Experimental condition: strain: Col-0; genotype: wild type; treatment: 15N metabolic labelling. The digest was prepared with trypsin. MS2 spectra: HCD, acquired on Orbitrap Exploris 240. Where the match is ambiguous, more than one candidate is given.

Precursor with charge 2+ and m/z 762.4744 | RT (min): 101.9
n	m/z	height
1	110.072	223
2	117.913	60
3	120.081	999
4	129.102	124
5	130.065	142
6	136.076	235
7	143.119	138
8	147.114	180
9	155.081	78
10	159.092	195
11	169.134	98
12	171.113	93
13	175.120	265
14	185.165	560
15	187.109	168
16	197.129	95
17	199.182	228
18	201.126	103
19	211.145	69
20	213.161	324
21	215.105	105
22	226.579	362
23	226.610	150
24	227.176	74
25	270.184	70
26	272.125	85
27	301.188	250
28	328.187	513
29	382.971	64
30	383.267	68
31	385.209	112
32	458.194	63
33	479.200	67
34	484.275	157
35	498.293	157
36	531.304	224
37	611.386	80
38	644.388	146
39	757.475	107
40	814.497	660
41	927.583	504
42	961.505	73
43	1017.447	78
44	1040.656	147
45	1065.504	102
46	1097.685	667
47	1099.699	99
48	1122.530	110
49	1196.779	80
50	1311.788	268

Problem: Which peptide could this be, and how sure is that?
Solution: VLDVGLLGLLGWLR
Posterior probability: 99%

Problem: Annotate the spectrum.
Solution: {"internal-GL-CO": 143.12, "imm. W": 159.09, "internal-GL": 171.11, "y1": 175.12, "a2": 185.17, "internal-DV-CO": 187.11, "internal-LL-CO": 199.18, "b2": 213.16, "internal-DV": 215.11, "internal-LL": 227.18, "internal-VGL": 270.18, "internal-DVG": 272.13, "b3": 328.19, "internal-VGLL": 383.27, "internal-LDVG": 385.21, "b5": 484.28, "y4": 531.30, "y5": 644.39, "y6": 757.48, "y7": 814.50, "y8": 927.58, "y9": 1040.66, "y10": 1097.69, "y12": 1311.79}

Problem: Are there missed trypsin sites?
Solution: It has none.

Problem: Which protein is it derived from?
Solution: Prolycopene isomerase, chloroplastic (CRTISO, Q9M9Y8), residues 579 to 592 (shared; other genes: 1).

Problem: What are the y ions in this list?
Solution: y1, y4, y5, y6, y7, y8, y9, y10 and y12.